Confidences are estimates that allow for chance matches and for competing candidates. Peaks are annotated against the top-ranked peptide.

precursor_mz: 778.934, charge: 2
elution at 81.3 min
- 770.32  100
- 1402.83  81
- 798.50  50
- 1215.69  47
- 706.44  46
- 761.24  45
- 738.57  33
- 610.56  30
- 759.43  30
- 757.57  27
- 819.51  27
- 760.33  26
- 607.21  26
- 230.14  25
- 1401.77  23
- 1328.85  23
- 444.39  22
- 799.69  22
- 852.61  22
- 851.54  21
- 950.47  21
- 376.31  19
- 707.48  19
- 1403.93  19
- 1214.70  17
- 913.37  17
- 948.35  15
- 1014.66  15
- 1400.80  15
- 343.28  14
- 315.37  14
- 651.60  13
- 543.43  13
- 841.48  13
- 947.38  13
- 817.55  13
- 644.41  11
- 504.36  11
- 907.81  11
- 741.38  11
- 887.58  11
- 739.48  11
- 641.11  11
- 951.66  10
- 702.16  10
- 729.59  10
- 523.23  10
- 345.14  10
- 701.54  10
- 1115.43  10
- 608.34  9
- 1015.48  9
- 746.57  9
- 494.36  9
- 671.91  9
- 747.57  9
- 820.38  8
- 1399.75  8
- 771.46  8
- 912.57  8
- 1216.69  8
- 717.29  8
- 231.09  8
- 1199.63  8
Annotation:
770.32,precursor-H2O²⁺
706.44,b(4)
738.57,y(4)
610.56,y(3)
819.51,b(5)
607.21,b(3)
851.54,y(5)
950.47,y(6)
376.31,y(1)
707.48,b(4) iso1
947.38,b(6)
739.48,y(4) iso1
951.66,y(6) iso1
523.23,y(2)
345.14,b(1)
608.34,b(3) iso1
494.36,b(2)
820.38,b(5) iso1
Proposed peptide: [TMT6plex]-DC[Methylthio]LVLQSFK[TMT6plex]
Conf.: 0.99
Theoretical neutral mass: 1555.8508 Da
Share of listed intensity explained: 34%
Neutral mass: 1555.853 Da

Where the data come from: Biological source: Homo sapiens. The sample: material: decellularised tumour scaffold; clinical group: myxoid liposarcoma. Cleavage enzyme: trypsin. The instrument in this experiment was Orbitrap Fusion; ions were fragmented by CID. Fragment tolerance: 0.5 m/z.